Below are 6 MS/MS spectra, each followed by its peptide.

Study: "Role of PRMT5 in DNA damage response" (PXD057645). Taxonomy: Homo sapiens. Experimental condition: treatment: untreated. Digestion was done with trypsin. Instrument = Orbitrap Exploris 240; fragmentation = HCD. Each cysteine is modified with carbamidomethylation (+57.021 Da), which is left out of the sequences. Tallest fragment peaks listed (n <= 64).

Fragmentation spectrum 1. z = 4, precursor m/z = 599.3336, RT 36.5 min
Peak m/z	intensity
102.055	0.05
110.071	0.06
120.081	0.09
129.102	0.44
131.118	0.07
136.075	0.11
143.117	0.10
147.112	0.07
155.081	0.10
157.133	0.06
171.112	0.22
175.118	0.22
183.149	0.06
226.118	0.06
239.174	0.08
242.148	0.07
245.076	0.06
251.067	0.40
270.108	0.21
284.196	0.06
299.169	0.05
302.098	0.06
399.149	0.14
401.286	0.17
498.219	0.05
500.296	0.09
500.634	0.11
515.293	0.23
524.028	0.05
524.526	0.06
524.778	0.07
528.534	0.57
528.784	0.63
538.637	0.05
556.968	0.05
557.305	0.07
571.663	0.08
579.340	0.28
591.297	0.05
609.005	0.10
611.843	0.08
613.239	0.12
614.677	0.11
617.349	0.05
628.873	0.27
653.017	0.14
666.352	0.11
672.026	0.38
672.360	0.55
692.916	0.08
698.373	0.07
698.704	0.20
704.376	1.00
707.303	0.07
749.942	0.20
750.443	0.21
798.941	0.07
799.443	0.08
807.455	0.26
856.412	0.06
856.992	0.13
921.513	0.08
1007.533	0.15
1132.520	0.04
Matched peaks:
- y1 +R, 175.118
- y3 +LL, 401.286
- y10++, 515.293
- y11++ +K, 579.340
- y12++ +V, 628.873
- y13++ +K, 692.916
- y14++ +N, 749.942
- y14+++, 500.296
- y15++ +D, 807.455
- y15+++, 538.637
- y16++ +V, 856.992
- y16+++, 571.663
- y17++ +E, 921.513
- y17+++, 614.677
- y18+++ +D, 653.017
- y19++ +G, 1007.533
- y19+++, 672.026
- y20+++ +P, 704.376
- y20++++, 528.534
- b2 +LG, 171.112
- b3 +L, 284.196
- y15-NH3++, 798.941
- a2, 143.117
- internal PG, 155.081
- internal DE, 245.076
- internal PGD, 270.108
- internal GDE, 302.098
- internal PGDE, 399.149
- internal PGDEV, 498.219
- immonium E, 102.055
- y14+++ isotope, 500.634
- y20++++ isotope, 528.784
- y19+++ isotope, 672.360
- y14++ isotope, 750.443
- y15-NH3++ isotope, 799.443
Suggested sequence: LGLPGDEVDNKVKGAAGRTDLLR, probability 99%
Order not fixed by the main ion series: L1-G2, G14-D20

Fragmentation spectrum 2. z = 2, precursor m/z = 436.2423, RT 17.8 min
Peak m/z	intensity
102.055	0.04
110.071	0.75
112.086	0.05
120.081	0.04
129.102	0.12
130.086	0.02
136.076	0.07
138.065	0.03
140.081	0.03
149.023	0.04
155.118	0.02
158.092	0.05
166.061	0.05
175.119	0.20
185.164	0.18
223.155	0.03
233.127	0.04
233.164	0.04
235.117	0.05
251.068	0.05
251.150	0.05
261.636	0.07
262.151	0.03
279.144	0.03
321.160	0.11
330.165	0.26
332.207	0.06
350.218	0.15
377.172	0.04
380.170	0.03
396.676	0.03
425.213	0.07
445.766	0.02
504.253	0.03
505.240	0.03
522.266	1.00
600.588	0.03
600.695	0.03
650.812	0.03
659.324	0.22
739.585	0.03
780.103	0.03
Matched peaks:
- y1 +R, 175.119
- y2 +S, 262.151
- y3 +Y, 425.213
- y4 +P, 522.266
- y4++, 261.636
- y5 +H, 659.324
- y5++, 330.165
- b3 +VIH, 350.218
- y1-NH3, 158.092
- y4-H2O, 504.253
- y4-NH3, 505.240
- y5-H2O++, 321.160
- b3-H2O, 332.207
- a2, 185.164
- internal IH-CO, 223.155
- internal HP, 235.117
- internal IH, 251.150
- immonium H, 110.071
- immonium R-NH3, 112.086
- immonium Y, 136.076
Suggested sequence: VIHPYSR, probability 99%
Order not fixed by the main ion series: V1-I2

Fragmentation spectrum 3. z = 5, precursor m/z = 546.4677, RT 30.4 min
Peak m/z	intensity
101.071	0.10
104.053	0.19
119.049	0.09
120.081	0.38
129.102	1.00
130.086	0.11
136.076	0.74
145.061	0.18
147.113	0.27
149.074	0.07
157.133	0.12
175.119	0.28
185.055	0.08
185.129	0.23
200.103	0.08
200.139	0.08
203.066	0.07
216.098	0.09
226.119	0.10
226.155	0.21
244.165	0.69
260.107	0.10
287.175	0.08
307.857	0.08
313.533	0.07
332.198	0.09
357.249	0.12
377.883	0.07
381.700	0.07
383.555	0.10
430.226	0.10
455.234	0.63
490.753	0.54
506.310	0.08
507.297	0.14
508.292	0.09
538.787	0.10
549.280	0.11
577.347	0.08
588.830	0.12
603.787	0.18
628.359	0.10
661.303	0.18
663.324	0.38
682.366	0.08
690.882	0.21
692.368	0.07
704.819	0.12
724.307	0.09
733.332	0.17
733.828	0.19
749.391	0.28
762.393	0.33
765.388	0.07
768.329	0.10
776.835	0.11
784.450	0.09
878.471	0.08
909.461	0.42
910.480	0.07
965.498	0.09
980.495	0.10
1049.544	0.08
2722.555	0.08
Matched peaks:
- y1 +K, 147.113
- y2 +P, 244.165
- y3 +L, 357.249
- y10++, 603.787
- y11++ +D, 661.303
- y12++ +S, 704.819
- y13++ +G, 733.332
- y14++ +S, 776.835
- b9++, 507.297
- b10++ +Y, 588.830
- y1-H2O, 129.102
- y1-NH3, 130.086
- y2-H2O, 226.155
- y14-NH3++, 768.329
- immonium M, 104.053
- immonium F, 120.081
- immonium Y, 136.076
- y13++ isotope, 733.828
Suggested sequence: KTAKPKVEMYSGSDDDDDFNKLPK, probability 90%
Order not fixed by the main ion series: K1-M9, D15-K21

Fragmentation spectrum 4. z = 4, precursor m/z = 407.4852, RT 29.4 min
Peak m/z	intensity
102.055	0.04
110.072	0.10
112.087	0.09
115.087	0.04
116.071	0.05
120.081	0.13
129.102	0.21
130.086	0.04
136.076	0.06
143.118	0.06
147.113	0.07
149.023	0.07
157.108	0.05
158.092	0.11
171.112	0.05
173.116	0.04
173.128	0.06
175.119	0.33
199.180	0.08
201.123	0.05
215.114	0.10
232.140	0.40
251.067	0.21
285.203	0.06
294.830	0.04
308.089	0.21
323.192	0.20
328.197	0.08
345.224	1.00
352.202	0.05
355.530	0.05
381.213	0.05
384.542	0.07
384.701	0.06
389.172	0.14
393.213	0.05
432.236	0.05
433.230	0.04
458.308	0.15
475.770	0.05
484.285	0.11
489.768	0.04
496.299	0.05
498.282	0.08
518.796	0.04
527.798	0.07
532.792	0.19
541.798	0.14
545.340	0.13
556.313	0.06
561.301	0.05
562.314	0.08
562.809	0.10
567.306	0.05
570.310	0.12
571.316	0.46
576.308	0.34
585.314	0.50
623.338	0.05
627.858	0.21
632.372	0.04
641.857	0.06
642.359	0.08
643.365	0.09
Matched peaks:
- y1 +R, 175.119
- y2 +G, 232.140
- y3 +L, 345.224
- y3++, 173.116
- y4 +I, 458.308
- y5 +S, 545.340
- y6 +S, 632.372
- y11++, 623.338
- b2 +RK, 285.203
- b6++, 393.213
- b7+++ +P, 294.830
- b8++ +L, 498.282
- b9++ +S, 541.798
- b10++ +S, 585.314
- b11++ +I, 641.857
- y1-H2O, 157.108
- y1-NH3, 158.092
- y2-NH3, 215.114
- y3-NH3, 328.197
- b6-NH3++, 384.701
- b7-NH3++, 433.230
- b8-NH3++, 489.768
- b9-H2O++, 532.792
- b10-H2O++, 576.308
- internal LG-CO, 143.118
- internal LG, 171.112
- internal LS-CO, 173.128
- internal LS, 201.123
- immonium R-NH3, 112.087
- b11++ isotope, 642.359
Suggested sequence: RKPCSRPLSSILGR, probability 99%
Order not fixed by the main ion series: R1-K2, C4-R6

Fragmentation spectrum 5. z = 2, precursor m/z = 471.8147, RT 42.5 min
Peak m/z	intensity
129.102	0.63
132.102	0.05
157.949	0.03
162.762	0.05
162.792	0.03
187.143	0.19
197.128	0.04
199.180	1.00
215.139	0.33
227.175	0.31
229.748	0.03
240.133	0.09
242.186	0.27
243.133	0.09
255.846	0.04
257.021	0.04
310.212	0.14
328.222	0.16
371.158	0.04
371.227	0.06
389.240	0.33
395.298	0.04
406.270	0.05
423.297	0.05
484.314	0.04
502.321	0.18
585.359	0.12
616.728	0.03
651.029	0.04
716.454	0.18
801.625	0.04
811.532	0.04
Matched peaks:
- y1 +L, 132.102
- y3 +KE, 389.240
- y4 +I, 502.321
- y6 +TL, 716.454
- b2 +LL, 227.175
- b3 +T, 328.222
- b7, 811.532
- b7++, 406.270
- y2-H2O, 243.133
- y3-H2O, 371.227
- y4-H2O, 484.314
- b3-H2O, 310.212
- b4-H2O, 423.297
- a2, 199.180
- internal LT-CO, 187.143
- internal LT-H2O, 197.128
- internal LT, 215.139
- internal IK, 242.186
Suggested sequence: LLTLIKEL, probability 99%
Order not fixed by the main ion series: K6-E7

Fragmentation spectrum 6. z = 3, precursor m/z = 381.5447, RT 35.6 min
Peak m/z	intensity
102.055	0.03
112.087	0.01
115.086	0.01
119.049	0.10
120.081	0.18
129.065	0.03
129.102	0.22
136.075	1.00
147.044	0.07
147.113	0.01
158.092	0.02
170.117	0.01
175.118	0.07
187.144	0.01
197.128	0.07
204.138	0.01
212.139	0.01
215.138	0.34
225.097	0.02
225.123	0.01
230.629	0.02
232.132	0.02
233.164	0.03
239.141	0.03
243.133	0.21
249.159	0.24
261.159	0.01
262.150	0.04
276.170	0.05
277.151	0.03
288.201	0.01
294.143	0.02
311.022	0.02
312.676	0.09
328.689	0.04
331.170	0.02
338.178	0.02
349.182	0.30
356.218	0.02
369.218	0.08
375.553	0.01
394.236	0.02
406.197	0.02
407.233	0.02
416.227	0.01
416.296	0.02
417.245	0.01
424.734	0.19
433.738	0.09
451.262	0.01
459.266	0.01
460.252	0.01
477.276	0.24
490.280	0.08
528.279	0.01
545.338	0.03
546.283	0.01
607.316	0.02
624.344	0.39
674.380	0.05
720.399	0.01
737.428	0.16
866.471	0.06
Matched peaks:
- y1 +R, 175.118
- y2 +S, 262.150
- y3 +S, 349.182
- y4 +K, 477.276
- y4++, 239.141
- y5 +F, 624.344
- y5++, 312.676
- y6 +I, 737.428
- y6++, 369.218
- y7 +E, 866.471
- y7++, 433.738
- y8++ +I, 490.280
- b2 +YI, 277.151
- b3 +E, 406.197
- y1-NH3, 158.092
- y3-H2O, 331.170
- y4-H2O, 459.266
- y4-NH3, 460.252
- y4-NH3++, 230.629
- y5-NH3, 607.316
- y6-NH3, 720.399
- y7-H2O++, 424.734
- a2, 249.159
- internal IE-CO, 215.138
- internal IE-H2O, 225.123
- internal IF-CO, 233.164
- internal IE, 243.133
- internal IF, 261.159
- internal FK, 276.170
- internal IEI, 356.218
- immonium E, 102.055
- immonium R-NH3, 112.087
- immonium F, 120.081
- immonium Y, 136.075
Suggested sequence: YIEIFKSSR, probability 99%
Order not fixed by the main ion series: none